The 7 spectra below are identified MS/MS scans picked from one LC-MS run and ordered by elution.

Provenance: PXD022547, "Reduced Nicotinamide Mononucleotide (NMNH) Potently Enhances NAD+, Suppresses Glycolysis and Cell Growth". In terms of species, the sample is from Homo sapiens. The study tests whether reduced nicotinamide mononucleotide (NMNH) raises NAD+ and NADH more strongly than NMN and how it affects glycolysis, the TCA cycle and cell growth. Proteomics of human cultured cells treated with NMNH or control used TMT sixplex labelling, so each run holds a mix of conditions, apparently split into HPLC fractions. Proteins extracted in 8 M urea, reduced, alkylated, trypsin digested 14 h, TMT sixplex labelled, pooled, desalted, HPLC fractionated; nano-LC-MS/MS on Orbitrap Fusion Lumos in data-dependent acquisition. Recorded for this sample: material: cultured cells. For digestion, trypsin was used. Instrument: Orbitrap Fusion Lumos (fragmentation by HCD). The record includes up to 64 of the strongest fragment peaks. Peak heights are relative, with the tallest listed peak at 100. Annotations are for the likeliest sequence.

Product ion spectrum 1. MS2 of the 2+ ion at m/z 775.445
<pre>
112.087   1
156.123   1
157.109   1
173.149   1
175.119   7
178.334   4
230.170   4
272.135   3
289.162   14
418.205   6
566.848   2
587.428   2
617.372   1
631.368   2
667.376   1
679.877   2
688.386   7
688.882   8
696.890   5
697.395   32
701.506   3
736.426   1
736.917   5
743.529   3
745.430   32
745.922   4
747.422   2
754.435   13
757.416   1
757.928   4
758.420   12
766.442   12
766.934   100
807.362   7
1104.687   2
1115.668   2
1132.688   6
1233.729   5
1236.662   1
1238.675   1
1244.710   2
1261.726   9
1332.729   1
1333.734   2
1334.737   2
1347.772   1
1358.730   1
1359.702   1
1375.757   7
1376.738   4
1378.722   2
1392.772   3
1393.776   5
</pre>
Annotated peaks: 175.119 [y1 +R] | 289.162 [y2 +N] | 418.205 [y3 +E] | 807.362 [y6 +PYE] | 587.428 [b1 +(+229.16)-K(+229.16)] | 743.529 [b2 +R] | 1132.688 [b5 +PYE] | 566.848 [b5²⁺] | 1261.726 [b6 +E] | 631.368 [b6²⁺] | 688.386 [b7²⁺ +N] | 157.109 [y1-H2O] | 272.135 [y2-NH3] | 1115.668 [b5-NH3] | 1244.710 [b6-NH3] | 679.877 [b7-NH3²⁺] | 1104.687 [a5] | 1233.729 [a6] | 766.442 [parent-H2O²⁺] | 766.934 [parent-NH3²⁺] | 112.087 [immonium R-NH3] | 230.170 [intact tag] | 688.882 [b7²⁺ iso1]
Best match: (+229.16)-K(+229.16)RPYEENR, 0.99
Calculated mass: 1548.8778 Da
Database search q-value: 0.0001
Stretches of unproven order: P3-E5

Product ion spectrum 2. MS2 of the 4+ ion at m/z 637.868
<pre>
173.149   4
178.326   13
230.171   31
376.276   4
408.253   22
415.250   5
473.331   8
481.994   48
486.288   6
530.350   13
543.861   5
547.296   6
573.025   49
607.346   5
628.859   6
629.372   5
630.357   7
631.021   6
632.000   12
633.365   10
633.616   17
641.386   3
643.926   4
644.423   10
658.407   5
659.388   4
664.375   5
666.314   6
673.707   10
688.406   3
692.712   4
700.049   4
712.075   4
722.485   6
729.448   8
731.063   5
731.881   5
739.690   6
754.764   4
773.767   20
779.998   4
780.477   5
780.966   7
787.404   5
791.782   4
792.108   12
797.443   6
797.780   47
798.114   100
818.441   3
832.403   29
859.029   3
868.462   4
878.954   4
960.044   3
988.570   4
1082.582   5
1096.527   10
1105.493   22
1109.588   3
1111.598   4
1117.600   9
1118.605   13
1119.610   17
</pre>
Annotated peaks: 376.276 [y1 +K(+229.16)] | 473.331 [y2 +P] | 530.350 [y3 +G] | 658.407 [y4 +Q] | 729.448 [y5 +A] | 543.861 [y6²⁺ +K(+229.16)] | 722.485 [y7²⁺ +K(+229.16)] | 481.994 [y7³⁺] | 779.998 [y8²⁺ +D] | 859.029 [y10²⁺ +SA] | 573.025 [y10³⁺] | 988.570 [y13²⁺ +GSD] | 659.388 [y13³⁺] | 688.406 [y14³⁺ +S] | 712.075 [y15³⁺ +A] | 754.764 [y17³⁺ +GA] | 415.250 [b3 +(+229.16)-GGA] | 486.288 [b4 +A] | 832.403 [b8] | 1105.493 [b11 +SAD] | 731.881 [b12²⁺ +K(+229.16)] | 607.346 [b13³⁺ +K(+229.16)] | 631.021 [b14³⁺ +A] | 673.707 [b15³⁺ +Q] | 692.712 [b16³⁺ +G] | 641.386 [y4-NH3] | 633.365 [parent-H2O⁴⁺] | 633.616 [parent-NH3⁴⁺] | 230.171 [intact tag]
Best match: (+229.16)-GGAASGSDSADK(+229.16)K(+229.16)AQGPK(+229.16), 0.99
Calculated mass: 2547.4428 Da
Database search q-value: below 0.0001
Stretches of unproven order: G2-A3, G6-D8, S9-A10

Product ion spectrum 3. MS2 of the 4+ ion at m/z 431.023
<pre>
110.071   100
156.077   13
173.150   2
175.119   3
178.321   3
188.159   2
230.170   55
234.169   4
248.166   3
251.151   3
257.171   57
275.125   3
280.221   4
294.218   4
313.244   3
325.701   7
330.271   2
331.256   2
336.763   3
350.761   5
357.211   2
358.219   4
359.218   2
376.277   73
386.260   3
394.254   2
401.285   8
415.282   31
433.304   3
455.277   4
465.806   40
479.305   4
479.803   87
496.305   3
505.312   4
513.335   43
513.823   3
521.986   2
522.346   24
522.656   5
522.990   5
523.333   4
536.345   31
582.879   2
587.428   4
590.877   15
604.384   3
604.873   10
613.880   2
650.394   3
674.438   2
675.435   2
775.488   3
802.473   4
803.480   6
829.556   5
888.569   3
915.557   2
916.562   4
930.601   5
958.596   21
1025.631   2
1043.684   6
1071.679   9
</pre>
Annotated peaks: 376.277 [y1 +K(+229.16)] | 513.335 [y2 +H] | 257.171 [y2²⁺] | 650.394 [y3 +H] | 325.701 [y3²⁺] | 587.428 [b1 +(+229.16)-K(+229.16)] | 294.218 [b1²⁺] | 350.761 [b2²⁺ +L] | 829.556 [b3 +E] | 415.282 [b3²⁺] | 958.596 [b4 +E] | 479.803 [b4²⁺] | 1071.679 [b5 +L] | 536.345 [b5²⁺] | 604.873 [b6²⁺ +H] | 496.305 [y2-NH3] | 930.601 [a4] | 1043.684 [a5] | 251.151 [int(LH)] | 275.125 [int(HH)] | 110.071 [immonium H] | 230.170 [intact tag]
Best match: (+229.16)-K(+229.16)LEELHHK(+229.16), 0.99
Calculated mass: 1720.0604 Da
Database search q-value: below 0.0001
Stretches of unproven order: none

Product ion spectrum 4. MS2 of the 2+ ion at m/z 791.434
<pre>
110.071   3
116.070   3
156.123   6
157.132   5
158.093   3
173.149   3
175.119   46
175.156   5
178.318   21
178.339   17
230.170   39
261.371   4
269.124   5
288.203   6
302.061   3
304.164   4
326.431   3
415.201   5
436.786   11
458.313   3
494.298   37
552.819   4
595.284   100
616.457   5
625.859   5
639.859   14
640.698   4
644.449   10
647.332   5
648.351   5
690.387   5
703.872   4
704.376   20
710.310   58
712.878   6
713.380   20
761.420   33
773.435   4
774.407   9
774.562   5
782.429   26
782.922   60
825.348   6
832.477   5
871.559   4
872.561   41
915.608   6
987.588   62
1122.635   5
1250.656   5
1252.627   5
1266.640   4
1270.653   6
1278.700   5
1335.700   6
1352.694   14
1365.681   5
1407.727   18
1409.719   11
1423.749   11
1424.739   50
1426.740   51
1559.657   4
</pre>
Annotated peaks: 175.119 [y1 +R] | 304.164 [y2 +E] | 595.284 [y4 +YQ] | 710.310 [y5 +D] | 825.348 [y6 +D] | 648.351 [y8²⁺ +K(+229.16)L] | 644.449 [b2 +(+229.16)-GK(+229.16)] | 872.561 [b4 +LD] | 436.786 [b4²⁺] | 987.588 [b5 +D] | 494.298 [b5²⁺] | 1278.700 [b7 +YQ] | 639.859 [b7²⁺] | 704.376 [b8²⁺ +E] | 158.093 [y1-NH3] | 616.457 [a2] | 782.429 [parent-H2O²⁺] | 782.922 [parent-NH3²⁺] | 230.170 [intact tag]
Best match: (+229.16)-GK(+229.16)LDDYQER, 0.99
Calculated mass: 1580.8564 Da
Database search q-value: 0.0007
Stretches of unproven order: Y6-Q7

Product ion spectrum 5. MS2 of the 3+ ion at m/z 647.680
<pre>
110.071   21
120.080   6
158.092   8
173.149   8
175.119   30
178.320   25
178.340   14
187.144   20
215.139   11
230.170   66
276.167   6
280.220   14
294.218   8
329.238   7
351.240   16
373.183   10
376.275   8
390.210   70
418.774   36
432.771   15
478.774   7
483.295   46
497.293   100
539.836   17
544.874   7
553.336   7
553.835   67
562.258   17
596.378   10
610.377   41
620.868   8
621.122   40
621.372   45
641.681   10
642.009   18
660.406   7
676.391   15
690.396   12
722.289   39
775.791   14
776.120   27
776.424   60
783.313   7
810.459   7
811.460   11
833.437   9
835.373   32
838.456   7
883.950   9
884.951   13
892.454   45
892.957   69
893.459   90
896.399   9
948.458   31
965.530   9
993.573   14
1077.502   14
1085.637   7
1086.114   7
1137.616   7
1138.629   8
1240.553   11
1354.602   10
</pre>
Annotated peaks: 175.119 [y1 +R] | 276.167 [y2 +T] | 390.210 [y3 +N] | 562.258 [y5 +GD] | 722.289 [y6 +C(+57.02)] | 835.373 [y7 +L] | 948.458 [y8 +L] | 1077.502 [y9 +E] | 1240.553 [y10 +Y] | 1354.602 [y11 +N] | 294.218 [b1²⁺ +(+229.16)-K(+229.16)] | 351.240 [b2²⁺ +N] | 432.771 [b3²⁺ +Y] | 993.573 [b4 +E] | 497.293 [b4²⁺] | 553.835 [b5²⁺ +L] | 610.377 [b6²⁺ +L] | 690.396 [b7²⁺ +C(+57.02)] | 833.437 [b10²⁺ +GDN] | 158.092 [y1-NH3] | 373.183 [y3-NH3] | 641.681 [parent-H2O³⁺] | 642.009 [parent-NH3³⁺] | 230.170 [intact tag]
Best match: (+229.16)-K(+229.16)NYELLC(+57.02)GDNTR, 0.99
Calculated mass: 1940.0191 Da
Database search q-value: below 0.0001
Stretches of unproven order: G8-D9

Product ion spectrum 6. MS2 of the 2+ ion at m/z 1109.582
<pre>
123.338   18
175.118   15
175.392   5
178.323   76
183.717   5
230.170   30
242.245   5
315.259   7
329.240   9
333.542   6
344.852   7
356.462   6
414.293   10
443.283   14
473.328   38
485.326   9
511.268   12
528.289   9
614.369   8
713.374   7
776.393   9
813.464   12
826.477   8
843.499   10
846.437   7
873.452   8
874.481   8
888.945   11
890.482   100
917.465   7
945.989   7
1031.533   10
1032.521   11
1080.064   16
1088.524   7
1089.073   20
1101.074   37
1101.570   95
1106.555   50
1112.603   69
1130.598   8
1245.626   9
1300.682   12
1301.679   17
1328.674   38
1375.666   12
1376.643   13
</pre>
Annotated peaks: 175.118 [y1 +R] | 528.289 [y5] | 890.482 [y9] | 1106.555 [y11 +SE] | 1375.666 [y14 +PGD] | 329.240 [b1 +(+229.16)-V] | 443.283 [b2 +N] | 843.499 [b5 +PFR] | 1112.603 [b8 +PGD] | 1328.674 [b10 +SE] | 713.374 [b11²⁺ +P] | 511.268 [y5-NH3] | 776.393 [y8-NH3] | 873.452 [y9-NH3] | 826.477 [b5-NH3] | 1300.682 [a10] | 1101.074 [parent-NH3²⁺] | 230.170 [intact tag] | 1101.570 [parent-NH3²⁺ iso1] | 1301.679 [a10 iso1]
Best match: (+229.16)-VNPFRPGDSEPPPAPGAQR, 0.90
Calculated mass: 2217.1494 Da
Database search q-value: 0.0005
Stretches of unproven order: P3-R5, P6-D8, S9-E10, P12-A14, P15-Q18

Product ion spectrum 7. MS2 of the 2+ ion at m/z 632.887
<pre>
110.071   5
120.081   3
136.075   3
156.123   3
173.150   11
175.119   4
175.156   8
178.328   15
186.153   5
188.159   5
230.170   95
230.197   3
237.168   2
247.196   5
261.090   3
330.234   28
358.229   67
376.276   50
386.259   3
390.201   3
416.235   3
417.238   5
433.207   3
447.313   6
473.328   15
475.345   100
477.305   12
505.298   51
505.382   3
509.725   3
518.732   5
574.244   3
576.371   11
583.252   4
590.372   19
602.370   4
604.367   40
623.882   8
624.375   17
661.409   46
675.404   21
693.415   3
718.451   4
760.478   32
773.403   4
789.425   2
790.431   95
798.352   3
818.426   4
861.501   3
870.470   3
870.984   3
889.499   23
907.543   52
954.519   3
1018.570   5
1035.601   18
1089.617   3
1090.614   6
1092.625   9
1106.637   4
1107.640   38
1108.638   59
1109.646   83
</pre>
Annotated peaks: 376.276 [y1 +K(+229.16)] | 475.345 [y2 +V] | 590.372 [y3 +D] | 661.409 [y4 +A] | 760.478 [y5 +V] | 907.543 [y6 +F] | 358.229 [b1 +(+229.16)-Q] | 505.298 [b2 +F] | 604.367 [b3 +V] | 675.404 [b4 +A] | 790.431 [b5 +D] | 889.499 [b6 +V] | 773.403 [b5-NH3] | 330.234 [a1] | 477.305 [a2] | 576.371 [a3] | 861.501 [a6] | 623.882 [parent-H2O²⁺] | 624.375 [parent-NH3²⁺] | 433.207 [int(FVAD)] | 120.081 [immonium F] | 230.170 [intact tag]
Best match: (+229.16)-QFVADVK(+229.16), 0.99
Calculated mass: 1263.7593 Da
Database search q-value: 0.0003
Stretches of unproven order: none